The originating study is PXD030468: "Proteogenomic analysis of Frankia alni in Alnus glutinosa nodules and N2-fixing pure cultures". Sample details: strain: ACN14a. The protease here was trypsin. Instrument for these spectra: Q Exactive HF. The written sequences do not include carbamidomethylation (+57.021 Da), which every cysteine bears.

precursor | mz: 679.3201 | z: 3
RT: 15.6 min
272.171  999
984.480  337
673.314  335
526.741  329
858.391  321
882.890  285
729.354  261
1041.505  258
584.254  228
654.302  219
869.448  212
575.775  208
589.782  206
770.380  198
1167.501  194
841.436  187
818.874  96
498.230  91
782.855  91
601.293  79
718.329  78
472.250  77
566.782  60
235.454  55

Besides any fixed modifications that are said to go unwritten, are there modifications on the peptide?
No, nothing to report.

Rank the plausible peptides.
{"LRDAEGAGVDGHEQEAEPR": "99%"}

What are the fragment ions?
* 272.171 = y_2
* 472.250 = y_4
* 498.230 = y_8^2
* 526.741 = y_9^2
* 584.254 = y_10^2
* 589.782 = b_12^2
* 601.293 = y_5
* 654.302 = b_13^2
* 673.314 = p-H2O^3
* 718.329 = b_14^2
* 729.354 = y_6
* 770.380 = b_8
* 782.855 = b_15^2
* 858.391 = y_7
* 869.448 = b_9
* 882.890 = b_17^2
* 984.480 = b_10
* 1041.505 = b_11
* 1167.501 = y_10

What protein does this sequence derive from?
Inorganic pyrophosphatase (ppa, Q0RBH9), residues 166 to 184.